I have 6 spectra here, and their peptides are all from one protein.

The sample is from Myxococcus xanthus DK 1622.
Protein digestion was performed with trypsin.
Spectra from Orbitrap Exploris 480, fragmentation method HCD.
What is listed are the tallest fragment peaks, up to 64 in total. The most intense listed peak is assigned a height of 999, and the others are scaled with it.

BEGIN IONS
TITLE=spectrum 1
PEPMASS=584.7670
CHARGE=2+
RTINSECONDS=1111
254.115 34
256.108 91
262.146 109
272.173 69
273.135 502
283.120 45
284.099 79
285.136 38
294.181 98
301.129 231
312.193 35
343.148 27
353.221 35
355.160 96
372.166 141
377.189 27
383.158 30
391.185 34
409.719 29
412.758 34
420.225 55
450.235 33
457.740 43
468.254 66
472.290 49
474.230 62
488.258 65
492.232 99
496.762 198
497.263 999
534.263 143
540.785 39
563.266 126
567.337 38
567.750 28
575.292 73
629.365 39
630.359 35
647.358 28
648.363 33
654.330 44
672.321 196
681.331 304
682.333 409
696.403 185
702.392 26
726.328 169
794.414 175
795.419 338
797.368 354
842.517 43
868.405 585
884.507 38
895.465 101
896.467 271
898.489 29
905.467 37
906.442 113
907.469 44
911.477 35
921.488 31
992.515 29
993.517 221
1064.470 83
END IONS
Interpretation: NWAAYATEDK
Reliability: very high
Alternatives: nothing close
Peaks accounted for: 273.135 (a2) | 283.120 (b2-H2O) | 284.099 (b2-NH3) | 301.129 (b2) | 372.166 (b3) | 391.185 (y3) | 492.232 (y4) | 563.266 (y5) | 726.328 (y6) | 797.368 (y7) | 868.405 (y8)

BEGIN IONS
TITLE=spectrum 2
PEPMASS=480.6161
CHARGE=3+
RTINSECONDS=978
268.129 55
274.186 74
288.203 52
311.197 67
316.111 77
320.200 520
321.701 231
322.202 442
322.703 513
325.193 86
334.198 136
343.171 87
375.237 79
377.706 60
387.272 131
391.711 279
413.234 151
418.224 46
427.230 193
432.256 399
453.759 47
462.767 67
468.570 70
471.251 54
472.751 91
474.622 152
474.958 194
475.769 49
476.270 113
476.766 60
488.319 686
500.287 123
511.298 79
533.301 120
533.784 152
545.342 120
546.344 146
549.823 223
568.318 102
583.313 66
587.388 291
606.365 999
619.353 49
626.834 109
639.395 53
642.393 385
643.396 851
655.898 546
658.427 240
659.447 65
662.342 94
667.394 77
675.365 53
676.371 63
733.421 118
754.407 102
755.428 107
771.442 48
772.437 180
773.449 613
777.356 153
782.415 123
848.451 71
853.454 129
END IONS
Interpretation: RKPEGVDAVTLVR
Reliability: very high
Alternatives: nothing close
Peaks accounted for: 274.186 (y2) | 325.193 (b6-H2O²⁺) | 334.198 (b6²⁺) | 387.272 (y3) | 391.711 (b7²⁺) | 418.224 (b8-H2O²⁺) | 427.230 (b8²⁺) | 476.766 (b9²⁺) | 488.319 (y4) | 511.298 (b4) | 568.318 (b5) | 587.388 (y5) | 639.395 (a6) | 658.427 (y6) | 667.394 (b6) | 773.449 (y7) | 782.415 (b7) | 853.454 (b8)

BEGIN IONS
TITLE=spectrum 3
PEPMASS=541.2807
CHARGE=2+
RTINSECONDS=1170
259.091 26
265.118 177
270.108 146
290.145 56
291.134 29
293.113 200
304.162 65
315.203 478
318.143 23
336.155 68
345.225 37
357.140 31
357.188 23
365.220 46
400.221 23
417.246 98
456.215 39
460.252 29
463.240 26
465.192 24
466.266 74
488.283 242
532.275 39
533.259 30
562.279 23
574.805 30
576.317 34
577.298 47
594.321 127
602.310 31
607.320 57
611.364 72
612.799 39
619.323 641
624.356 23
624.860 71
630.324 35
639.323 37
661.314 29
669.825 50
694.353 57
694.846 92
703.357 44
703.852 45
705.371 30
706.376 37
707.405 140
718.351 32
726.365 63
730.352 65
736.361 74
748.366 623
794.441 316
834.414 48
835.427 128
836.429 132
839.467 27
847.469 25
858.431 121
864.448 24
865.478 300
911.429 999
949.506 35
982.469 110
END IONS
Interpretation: DTASLQTFAK
Reliability: very high
Alternatives: nothing close
Peaks accounted for: 270.108 (b3-H2O) | 357.140 (b4-H2O) | 365.220 (y3) | 466.266 (y4) | 532.275 (precursor-H2O²⁺) | 576.317 (y5-H2O) | 577.298 (y5-NH3) | 594.321 (y5) | 707.405 (y6) | 794.441 (y7) | 847.469 (y8-H2O) | 865.478 (y8) | 949.506 (y9-NH3)
Probably co-isolated: TAYEMALER (2+), giving 304.162 (y2) | 336.155 (b3) | 417.246 (y3) | 488.283 (y4) | 619.323 (y5) | 748.366 (y6) | 911.429 (y7) | 982.469 (y8)

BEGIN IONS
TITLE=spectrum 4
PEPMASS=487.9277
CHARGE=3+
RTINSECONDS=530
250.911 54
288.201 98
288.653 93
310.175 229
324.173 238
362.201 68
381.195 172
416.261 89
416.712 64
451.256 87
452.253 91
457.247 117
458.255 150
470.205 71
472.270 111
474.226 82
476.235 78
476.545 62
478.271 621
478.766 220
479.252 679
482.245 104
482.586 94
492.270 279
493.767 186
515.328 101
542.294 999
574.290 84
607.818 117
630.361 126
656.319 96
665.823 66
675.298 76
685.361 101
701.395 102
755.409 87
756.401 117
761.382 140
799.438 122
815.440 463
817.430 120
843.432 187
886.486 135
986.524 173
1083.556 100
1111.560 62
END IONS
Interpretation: QRGHPANADVLQR
Reliability: very high
Alternatives: nothing close
Peaks accounted for: 288.653 (b5²⁺) | 324.173 (b6²⁺) | 381.195 (b7²⁺) | 416.261 (y3) | 416.712 (b8²⁺) | 451.256 (a4) | 474.226 (b9²⁺) | 479.252 (b4) | 482.245 (precursor-NH3³⁺) | 492.270 (y9²⁺) | 515.328 (y4) | 630.361 (y5) | 701.395 (y6) | 761.382 (b7) | 815.440 (y7) | 886.486 (y8)

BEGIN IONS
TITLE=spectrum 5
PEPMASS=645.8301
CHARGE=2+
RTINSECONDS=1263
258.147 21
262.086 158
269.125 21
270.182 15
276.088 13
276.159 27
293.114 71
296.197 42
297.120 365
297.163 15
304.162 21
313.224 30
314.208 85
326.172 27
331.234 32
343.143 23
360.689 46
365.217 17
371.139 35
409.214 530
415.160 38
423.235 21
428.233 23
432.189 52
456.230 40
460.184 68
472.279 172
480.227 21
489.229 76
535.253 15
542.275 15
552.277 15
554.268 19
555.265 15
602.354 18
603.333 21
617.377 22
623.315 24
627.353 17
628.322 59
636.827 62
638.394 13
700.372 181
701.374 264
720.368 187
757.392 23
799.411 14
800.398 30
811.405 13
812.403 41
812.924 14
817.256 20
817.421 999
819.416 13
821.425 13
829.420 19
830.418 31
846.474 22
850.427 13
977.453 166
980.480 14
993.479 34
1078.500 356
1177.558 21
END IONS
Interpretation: LVTC[+57.0215]PPAEFTR
Reliability: very high
Alternatives: nothing close
Peaks accounted for: 262.086 (int(TC[+57.0215])) | 296.197 (b3-H2O) | 314.208 (b3) | 360.689 (y6²⁺) | 409.214 (y7²⁺) | 423.235 (y3) | 456.230 (b4-H2O) | 480.227 (y8-H2O²⁺) | 489.229 (y8²⁺) | 535.253 (y4-NH3) | 552.277 (y4) | 623.315 (y5) | 636.827 (precursor-H2O²⁺) | 720.368 (y6) | 799.411 (y7-H2O) | 800.398 (y7-NH3) | 817.421 (y7) | 977.453 (y8) | 1078.500 (y9) | 1177.558 (y10)

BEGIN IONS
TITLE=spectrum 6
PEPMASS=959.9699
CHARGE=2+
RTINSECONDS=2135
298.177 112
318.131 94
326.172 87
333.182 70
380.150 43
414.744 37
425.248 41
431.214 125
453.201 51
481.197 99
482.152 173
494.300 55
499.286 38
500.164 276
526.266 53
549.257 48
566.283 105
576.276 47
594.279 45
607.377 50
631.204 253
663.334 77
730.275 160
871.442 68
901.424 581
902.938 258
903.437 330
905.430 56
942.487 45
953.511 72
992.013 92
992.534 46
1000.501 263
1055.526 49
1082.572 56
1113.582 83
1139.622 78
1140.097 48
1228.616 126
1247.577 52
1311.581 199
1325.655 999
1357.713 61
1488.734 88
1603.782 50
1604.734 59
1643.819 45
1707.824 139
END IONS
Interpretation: ITTDYPDIVPFMTYSR
Reliability: very high
Alternatives: nothing close
Peaks accounted for: 298.177 (b3-H2O) | 318.131 (int(TTD)) | 326.172 (int(PDI)) | 380.150 (int(TDY)) | 431.214 (b4) | 481.197 (int(TTDY)) | 526.266 (y4) | 566.283 (a5) | 576.276 (b5-H2O) | 594.279 (b5) | 663.334 (y11²⁺) | 901.424 (y7) | 903.437 (y15²⁺) | 1000.501 (y8) | 1113.582 (y9) | 1228.616 (y10) | 1325.655 (y11) | 1488.734 (y12) | 1603.782 (y13)

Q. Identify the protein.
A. Peptidase, M3 (Thimet oligopeptidase) family (MXAN_5836, Q1D050).

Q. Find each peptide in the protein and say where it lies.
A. LVTCPPAEFTR (49-59), ITTDYPDIVPFMTYSR (236-251), QRGHPANADVLQR (265-277), NWAAYATEDK (293-302), DTASLQTFAK (522-531), RKPEGVDAVTLVR (575-587).

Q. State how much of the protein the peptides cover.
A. Of 687 residues, they cover 73 (11%).